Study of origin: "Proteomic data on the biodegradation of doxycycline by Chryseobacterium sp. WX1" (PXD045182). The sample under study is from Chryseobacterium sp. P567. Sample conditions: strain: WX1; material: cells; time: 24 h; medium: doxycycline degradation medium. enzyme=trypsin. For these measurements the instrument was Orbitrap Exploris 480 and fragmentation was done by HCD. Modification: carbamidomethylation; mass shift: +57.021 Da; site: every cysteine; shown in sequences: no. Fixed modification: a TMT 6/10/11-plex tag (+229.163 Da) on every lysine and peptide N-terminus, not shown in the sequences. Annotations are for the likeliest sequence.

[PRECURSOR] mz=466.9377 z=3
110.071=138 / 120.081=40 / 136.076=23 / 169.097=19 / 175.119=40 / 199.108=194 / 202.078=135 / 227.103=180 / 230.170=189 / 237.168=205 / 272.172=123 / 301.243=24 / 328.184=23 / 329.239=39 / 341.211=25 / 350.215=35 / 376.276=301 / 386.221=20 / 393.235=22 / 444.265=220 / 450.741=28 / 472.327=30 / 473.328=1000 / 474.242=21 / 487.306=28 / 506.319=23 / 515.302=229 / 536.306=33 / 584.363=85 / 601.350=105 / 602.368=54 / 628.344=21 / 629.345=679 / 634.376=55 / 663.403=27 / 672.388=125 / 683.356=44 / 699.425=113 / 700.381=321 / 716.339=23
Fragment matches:
mz,ion
376.276,y1 +K
473.328,y2 +P
237.168,y2 2+
602.368,y3 +E
699.425,y4 +P
350.215,y4 2+
329.239,b1 +V
444.265,b2 +D
515.302,b3 +A
629.345,b4 +N
700.381,b5 +A
584.363,y3-H2O
341.211,y4-H2O 2+
683.356,b5-NH3
301.243,a1
487.306,a3
601.350,a4
672.388,a5
169.097,AP internal
199.108,PE-CO internal
227.103,PE internal
230.170,cleaved tag
Peptide matches:
#1 VDANAPEPK (high)
Theoretical neutral mass: 1397.7920 Da | Error: -0.5 ppm | Matched intensity: 84% | Observed mass: 1397.791 Da